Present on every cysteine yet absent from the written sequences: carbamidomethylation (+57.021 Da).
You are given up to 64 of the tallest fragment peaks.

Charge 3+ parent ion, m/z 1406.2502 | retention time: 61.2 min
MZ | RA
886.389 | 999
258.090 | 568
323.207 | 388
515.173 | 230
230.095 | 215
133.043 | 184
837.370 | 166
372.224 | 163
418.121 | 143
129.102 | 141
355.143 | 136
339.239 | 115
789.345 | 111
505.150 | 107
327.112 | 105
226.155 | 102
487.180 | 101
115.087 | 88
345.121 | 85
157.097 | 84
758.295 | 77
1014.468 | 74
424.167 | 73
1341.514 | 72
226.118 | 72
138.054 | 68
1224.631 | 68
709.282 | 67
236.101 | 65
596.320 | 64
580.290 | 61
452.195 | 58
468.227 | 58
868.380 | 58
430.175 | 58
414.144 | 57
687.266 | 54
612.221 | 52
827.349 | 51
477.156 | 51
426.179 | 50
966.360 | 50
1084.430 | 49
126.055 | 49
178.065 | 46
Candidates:
- SPCCPPKPCPCPPPCPCPCPATCPCPLKPPCCPQK, probability 0.90
Mods: only the fixed ones
Molecular formula: C174H274N50O50S11
Precursor error: -1.8 ppm
Matched intensity: 66%
Bonds covered: 10 of 34
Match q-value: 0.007
Source protein: Sperm mitochondrial-associated cysteine-rich protein (Smcp, P15265)
Precursor neutral mass: 4215.729 Da
Order not shown by the fragments: S1-C3, P5-K7, P8-C9, P10-C11, P12-C25, P26-L27, P30-C32, P33-K35
Fragment assignments: 372.224 = y3, 789.345 = y6, 886.389 = y7, 1014.468 = y8, 1224.631 = y10, 345.121 = b3, 505.150 = b4, 827.349 = b7, 1084.430 = b9, 1341.514 = b11, 129.102 = y1-H2O, 327.112 = b3-H2O, 157.097 = a2, 477.156 = a4, 323.207 = internal PPK, 339.239 = internal PLK, 355.143 = internal CPP, 418.121 = internal PCC, 426.179 = internal PCPA, 430.175 = internal CPAT, 452.195 = internal PCPP, 468.227 = internal PCPL, 515.173 = internal PCCP, 580.290 = internal PPKPC, 596.320 = internal PCPLK, 612.221 = internal PCCPP, 133.043 = C(cam) immonium

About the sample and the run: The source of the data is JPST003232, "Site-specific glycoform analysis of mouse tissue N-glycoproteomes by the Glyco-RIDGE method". Sample origin: Mus musculus. Experimental condition: material: testis. Protease used: trypsin. Note that the instrument was LTQ Orbitrap Velos.